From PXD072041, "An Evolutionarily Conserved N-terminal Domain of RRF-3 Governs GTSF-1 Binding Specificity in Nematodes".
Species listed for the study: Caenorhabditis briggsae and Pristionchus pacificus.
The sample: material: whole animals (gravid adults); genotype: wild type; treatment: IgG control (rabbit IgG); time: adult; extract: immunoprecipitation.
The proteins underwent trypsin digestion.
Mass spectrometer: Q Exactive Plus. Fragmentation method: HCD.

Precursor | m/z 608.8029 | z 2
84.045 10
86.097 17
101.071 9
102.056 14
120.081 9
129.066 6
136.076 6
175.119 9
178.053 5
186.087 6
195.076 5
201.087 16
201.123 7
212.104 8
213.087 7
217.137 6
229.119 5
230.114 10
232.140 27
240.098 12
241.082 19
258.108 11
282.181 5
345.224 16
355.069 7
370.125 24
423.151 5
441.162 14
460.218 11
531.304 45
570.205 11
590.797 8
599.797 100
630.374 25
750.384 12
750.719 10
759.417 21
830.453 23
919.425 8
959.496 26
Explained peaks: 84.045 E-H2O immonium, 86.097 L/I immonium, 101.071 a1, 102.056 E immonium, 175.119 y1, 201.087 internal EA, 201.123 internal EV-CO, 229.119 internal EV, 230.114 a2, 232.140 y2, 240.098 b2-H2O, 241.082 b2-NH3, 258.108 b2, 345.224 y3, 370.125 b3-NH3, 441.162 b4-NH3, 531.304 y4, 570.205 b5-NH3, 599.797 prec-H2O++, 630.374 y5, 759.417 y6, 830.453 y7, 959.496 y8
Best candidate: QEEAEVWIGR
Match probability: 99%
Elemental formula: C53H81N15O18; Share of listed intensity explained: 79%; Backbone bonds with an ion: 8 of 9; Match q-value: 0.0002; Protein match: Rpn-2 (WBGene00106958, A0A454XI76); Protein positions: 598-607; Protein's organism: Pristionchus pacificus